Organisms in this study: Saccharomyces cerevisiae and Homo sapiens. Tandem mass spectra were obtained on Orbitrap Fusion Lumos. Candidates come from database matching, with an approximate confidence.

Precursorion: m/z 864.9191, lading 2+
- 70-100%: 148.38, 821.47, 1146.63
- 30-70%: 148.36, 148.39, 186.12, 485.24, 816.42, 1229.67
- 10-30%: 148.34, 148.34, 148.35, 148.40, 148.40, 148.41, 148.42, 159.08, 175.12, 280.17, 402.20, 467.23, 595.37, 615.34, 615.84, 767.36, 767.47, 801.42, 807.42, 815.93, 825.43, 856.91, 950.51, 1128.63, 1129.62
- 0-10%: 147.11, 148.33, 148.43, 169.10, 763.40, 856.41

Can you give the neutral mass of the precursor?
It is 1727.824 Da, since (m/z − 1.00728) × 2 gives that value.

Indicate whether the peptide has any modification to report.
Yes, as follows: phosphorylation on T5.

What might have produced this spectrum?
DTGKT(ph)PVEPEVAIHR 0.99

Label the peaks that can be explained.
159.08 [int. TG] | 175.12 [y1+] | 186.12 [int. GK] | 402.20 [b4+] | 485.24 [b5-H3PO4+] | 595.37 [y5+] | 615.34 [y11-H3PO4++] | 807.42 [y14++] | 815.93 [prec-H3PO4++] | 821.47 [y7+] | 856.41 [prec-NH3++] | 856.91 [prec-NH3++ M+1] | 950.51 [y8+] | 1128.63 [y10-H2O+] | 1129.62 [y10-H2O+ M+1] | 1146.63 [y10+] | 1229.67 [y11-H3PO4+]

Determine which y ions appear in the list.
y1, y5, y7, y8, y10 and y14.

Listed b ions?
b4.

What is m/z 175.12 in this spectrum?
At m/z 175.12: y1+, corresponding to the last residue (R), charge 1+.

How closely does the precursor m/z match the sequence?
The m/z calculates to 864.9195, so the error is -0.4 ppm.